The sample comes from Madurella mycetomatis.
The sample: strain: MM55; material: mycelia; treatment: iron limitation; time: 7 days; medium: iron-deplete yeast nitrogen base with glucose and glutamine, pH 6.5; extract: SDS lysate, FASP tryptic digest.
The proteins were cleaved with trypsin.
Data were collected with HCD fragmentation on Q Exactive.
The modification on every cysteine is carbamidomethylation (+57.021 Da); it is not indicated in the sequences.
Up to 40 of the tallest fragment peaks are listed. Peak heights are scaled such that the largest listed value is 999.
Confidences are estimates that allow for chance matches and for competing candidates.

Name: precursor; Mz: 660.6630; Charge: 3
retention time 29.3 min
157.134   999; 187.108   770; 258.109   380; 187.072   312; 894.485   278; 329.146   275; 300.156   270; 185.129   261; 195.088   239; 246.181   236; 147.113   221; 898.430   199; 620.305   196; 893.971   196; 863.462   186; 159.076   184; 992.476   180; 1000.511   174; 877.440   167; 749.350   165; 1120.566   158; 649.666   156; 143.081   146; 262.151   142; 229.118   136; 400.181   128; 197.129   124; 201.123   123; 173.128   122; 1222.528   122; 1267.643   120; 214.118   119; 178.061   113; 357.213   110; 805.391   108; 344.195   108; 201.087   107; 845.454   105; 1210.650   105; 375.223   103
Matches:
1. AIDAAAAEFKDKEGGMEVK | very strong, 99%
Formula: C85H138N22O30S
Theoretical neutral mass: 1978.9670 Da
Precursor error: +0.1 ppm
Matched intensity: 63%
Bonds covered: 12 of 18
Protein match: V-type proton ATPase subunit E (MMYC01_210059, A0A175VQJ7)
Location: 151-169
Taxon: Madurella mycetomatis
Fragment matches:
157.134 → a2
258.109 → DAA internal
187.072 → DA internal
329.146 → DAAA internal
300.156 → b3
185.129 → b2
246.181 → y2
147.113 → y1
898.430 → y17(2+)
620.305 → y6
159.076 → DA-28 internal
992.476 → y9
877.440 → y8
749.350 → y7
1120.566 → y10
143.081 → AA internal
229.118 → ID internal
201.123 → ID-28 internal
1267.643 → y11
214.118 → AAA internal
357.213 → y3-18
805.391 → y15(2+)
201.087 → AE internal
375.223 → y3